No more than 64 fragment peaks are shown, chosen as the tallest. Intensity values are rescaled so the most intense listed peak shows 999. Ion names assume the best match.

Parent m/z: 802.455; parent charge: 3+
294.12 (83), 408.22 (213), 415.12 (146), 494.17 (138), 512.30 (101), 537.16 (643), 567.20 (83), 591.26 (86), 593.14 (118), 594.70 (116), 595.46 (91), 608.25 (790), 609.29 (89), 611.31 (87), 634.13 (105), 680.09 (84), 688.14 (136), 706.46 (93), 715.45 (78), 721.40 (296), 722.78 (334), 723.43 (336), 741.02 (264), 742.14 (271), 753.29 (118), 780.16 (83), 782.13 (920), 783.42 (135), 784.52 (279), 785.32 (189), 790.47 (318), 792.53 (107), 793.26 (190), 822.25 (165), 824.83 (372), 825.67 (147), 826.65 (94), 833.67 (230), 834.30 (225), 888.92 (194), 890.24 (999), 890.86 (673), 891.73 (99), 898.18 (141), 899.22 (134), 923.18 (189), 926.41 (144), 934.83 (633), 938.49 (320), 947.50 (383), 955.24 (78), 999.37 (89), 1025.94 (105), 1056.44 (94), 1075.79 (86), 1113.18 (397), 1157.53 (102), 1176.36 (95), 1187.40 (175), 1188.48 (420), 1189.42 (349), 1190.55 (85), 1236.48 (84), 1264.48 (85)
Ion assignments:
m/z 294.12: y2 +IR(+6)
m/z 408.22: y3 +N
m/z 537.16: y4 +E
m/z 608.25: y5 +A
m/z 721.40: y6 +I
m/z 822.25: y7 +T
m/z 790.47: y14++
m/z 898.18: y16++ +SQ
m/z 947.50: y17++ +V
m/z 1025.94: y19++ +GV
m/z 512.30: b5
m/z 611.31: b6 +V
m/z 955.24: b9 +SQE
m/z 706.46: b13++
m/z 742.14: b14++ +A
m/z 792.53: b15++ +T
m/z 934.83: b18++ +TIA
m/z 999.37: b19++ +E
m/z 1056.44: b20++ +N
m/z 1113.18: b21++ +I
m/z 591.26: y5-NH3
m/z 888.92: y16-H2O++
m/z 494.17: b5-H2O
m/z 567.20: b11-H2O++
m/z 783.42: b15-H2O++
m/z 938.49: y17-H2O++ or b9-NH3
m/z 609.29: y5 iso1
Suggested sequence: EIIGVVSQEPVLFATTIAENIR(+6) [very high]
Modified residues: a heavy SILAC label on R22 | Molecular formula: C102[13C]6H179N27O34 | Backbone bonds with an ion: 14 of 21 | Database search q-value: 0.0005 | Measured neutral mass: 2404.343 Da | Order not shown by the fragments: E1-I3, G4-V5, S7-Q8, P10-F13

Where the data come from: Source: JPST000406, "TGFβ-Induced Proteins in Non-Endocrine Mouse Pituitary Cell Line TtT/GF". Organism(s): Mus musculus. Sample details: strain: TtT/GF; material: cultured cells; silac mix: vehicle (light) and SB431542 TGFβ receptor I inhibitor (heavy); fraction: fraction 2. The sample was digested using trypsin. Measured on LTQ Orbitrap. Fragments were measured at unit resolution, so match them within 0.5 m/z.